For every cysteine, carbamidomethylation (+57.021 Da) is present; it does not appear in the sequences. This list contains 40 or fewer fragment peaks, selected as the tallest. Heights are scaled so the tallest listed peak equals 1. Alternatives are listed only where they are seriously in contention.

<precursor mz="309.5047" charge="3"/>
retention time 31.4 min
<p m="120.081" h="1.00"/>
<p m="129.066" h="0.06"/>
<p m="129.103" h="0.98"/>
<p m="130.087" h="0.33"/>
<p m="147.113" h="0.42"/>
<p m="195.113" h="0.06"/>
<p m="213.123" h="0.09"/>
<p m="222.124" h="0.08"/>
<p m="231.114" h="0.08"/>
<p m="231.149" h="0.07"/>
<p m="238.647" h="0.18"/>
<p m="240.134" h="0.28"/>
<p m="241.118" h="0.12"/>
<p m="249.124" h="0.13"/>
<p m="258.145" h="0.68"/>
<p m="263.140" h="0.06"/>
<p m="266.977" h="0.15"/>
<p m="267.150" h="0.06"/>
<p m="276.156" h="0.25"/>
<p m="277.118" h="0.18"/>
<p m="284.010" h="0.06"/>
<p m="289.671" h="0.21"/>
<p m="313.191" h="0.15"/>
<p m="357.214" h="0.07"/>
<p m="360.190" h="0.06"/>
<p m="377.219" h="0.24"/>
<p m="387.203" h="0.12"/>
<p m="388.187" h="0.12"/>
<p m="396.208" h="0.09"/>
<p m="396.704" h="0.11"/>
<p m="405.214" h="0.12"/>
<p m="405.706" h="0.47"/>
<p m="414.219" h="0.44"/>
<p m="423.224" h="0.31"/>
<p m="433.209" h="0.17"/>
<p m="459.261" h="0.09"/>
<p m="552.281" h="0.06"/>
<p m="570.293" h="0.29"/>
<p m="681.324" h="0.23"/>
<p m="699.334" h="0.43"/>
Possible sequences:
1. VKEFFEK [almost certain, 99%]
Theoretical neutral mass: 925.4909 Da
Mass error: +1.5 ppm
Explained intensity: 70%
Precursor neutral mass: 925.492 Da
Stretches of unproven order: none
Fragment annotation: imm(F) = 120.081, y1-H2O = 129.103, y1-NH3 = 130.087, y1 = 147.113, int(EF-CO) = 249.124, y2-H2O = 258.145, y2 = 276.156, int(EF) = 277.118, b3 = 357.214, y3-H2O = 405.214, y6-NH3++ = 405.706, y6++ = 414.219, y3 = 423.224, y4-H2O = 552.281, y4 = 570.293, y5-H2O = 681.324, y5 = 699.334

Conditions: This one is from Homo sapiens. The protease here was trypsin. Fragment ions were generated by HCD.